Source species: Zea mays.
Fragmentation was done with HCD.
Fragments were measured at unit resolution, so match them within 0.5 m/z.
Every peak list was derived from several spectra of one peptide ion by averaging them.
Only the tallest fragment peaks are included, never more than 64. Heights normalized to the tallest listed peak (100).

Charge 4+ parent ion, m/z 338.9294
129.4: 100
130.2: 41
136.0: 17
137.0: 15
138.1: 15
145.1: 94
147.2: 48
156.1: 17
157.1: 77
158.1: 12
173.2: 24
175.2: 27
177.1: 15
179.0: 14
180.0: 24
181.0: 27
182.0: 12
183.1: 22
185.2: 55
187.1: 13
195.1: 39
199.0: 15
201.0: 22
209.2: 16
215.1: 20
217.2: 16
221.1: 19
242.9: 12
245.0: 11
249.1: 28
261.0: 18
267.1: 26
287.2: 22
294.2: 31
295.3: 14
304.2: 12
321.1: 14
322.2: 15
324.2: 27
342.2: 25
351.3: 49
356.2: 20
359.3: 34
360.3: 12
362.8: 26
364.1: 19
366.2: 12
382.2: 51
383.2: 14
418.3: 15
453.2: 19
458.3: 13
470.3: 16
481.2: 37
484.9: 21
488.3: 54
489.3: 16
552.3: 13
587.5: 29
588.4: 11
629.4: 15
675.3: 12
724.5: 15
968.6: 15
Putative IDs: {"TALVDEHVHGFK": 0.99}
Modified residues: none
Formula: C61H93N17O18
Monoisotopic mass: 1351.6884 Da
Assigned peaks: 145.1 (a2) | 488.3 (y4) | 351.3 (y3) | 147.2 (y1) | 294.2 (y2) | 587.5 (y5) | 362.8 (y6^2) | 173.2 (b2) | 484.9 (y8^2) | 489.3 (y4 isotope) | 470.3 (y4-H2O) | 629.4 (b6) | 724.5 (y6) | 968.6 (y8) | 588.4 (y5 isotope)